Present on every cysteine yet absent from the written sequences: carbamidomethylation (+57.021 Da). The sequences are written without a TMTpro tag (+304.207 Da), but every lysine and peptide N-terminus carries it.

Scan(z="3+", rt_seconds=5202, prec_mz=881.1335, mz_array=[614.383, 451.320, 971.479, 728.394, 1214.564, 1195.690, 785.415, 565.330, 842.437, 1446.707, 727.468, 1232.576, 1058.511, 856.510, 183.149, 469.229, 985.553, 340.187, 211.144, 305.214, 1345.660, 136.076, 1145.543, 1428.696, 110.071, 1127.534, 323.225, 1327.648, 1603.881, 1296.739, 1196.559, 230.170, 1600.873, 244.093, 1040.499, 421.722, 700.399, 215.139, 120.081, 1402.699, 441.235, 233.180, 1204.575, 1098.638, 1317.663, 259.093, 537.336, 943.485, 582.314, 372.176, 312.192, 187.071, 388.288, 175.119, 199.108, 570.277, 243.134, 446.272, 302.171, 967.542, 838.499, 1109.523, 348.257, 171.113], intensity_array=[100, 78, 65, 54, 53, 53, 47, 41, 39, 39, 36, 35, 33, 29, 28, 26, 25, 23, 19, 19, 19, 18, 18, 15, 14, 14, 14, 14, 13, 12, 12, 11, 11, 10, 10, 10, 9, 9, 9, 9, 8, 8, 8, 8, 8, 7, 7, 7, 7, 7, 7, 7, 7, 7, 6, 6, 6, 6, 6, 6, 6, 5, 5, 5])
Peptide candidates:
1. PYYGGESSSITPLEELYK	0.99
Modified residues: only the fixed ones
Chemical formula: C109[13C]14H187N21[15N]4O38
Calculated mass: 2640.3820 Da
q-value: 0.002
Protein match: Rab GDP dissociation inhibitor alpha (Gdi1, P50398)
Organism: Rattus norvegicus
Termini: one end was not made by the enzyme
Order taken from the database: P1-Y2
Fragment ions:
immonium Y: 136.076
internal TP-CO: 171.113
internal PL-CO: 183.149
internal GE: 187.071
internal TP: 199.108
internal PL: 211.144
internal IT: 215.139
internal LE: 243.134
internal GGE: 244.093
internal EE: 259.093
internal SIT: 302.171
intact tag: 305.214
internal ITP: 312.192
internal PLE: 340.187
internal LEE: 372.176
internal TPLE: 441.235
y1+: 451.320
internal PLEE: 469.229
a2+: 537.336
b2+: 565.330
internal PLEEL: 582.314
y2+: 614.383
a3+: 700.399
y3+: 727.468
b3+: 728.394
b4+: 785.415
y4-H2O+: 838.499
b5+: 842.437
y4+: 856.510
a6+: 943.485
y5-H2O+: 967.542
b6+: 971.479
y5+: 985.553
b7-H2O+: 1040.499
b7+: 1058.511
y6+: 1098.638
b8-H2O+: 1127.534
b8+: 1145.543
y7+: 1195.690
a9+: 1204.575
b9-H2O+: 1214.564
b9+: 1232.576
y8+: 1296.739
a10+: 1317.663
b10-H2O+: 1327.648
b10+: 1345.660
b11-H2O+: 1428.696
b11+: 1446.707

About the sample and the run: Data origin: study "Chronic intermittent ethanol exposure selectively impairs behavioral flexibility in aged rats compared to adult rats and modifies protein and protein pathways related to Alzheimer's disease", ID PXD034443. In terms of species, the sample is from Rattus norvegicus. Experimental condition: material: hippocampus; time: aged (70 weeks old at start); tmt mix: ethanol gavage and water gavage rats; fraction: 24. Protease used: trypsin. The spectra were recorded on Q Exactive HF.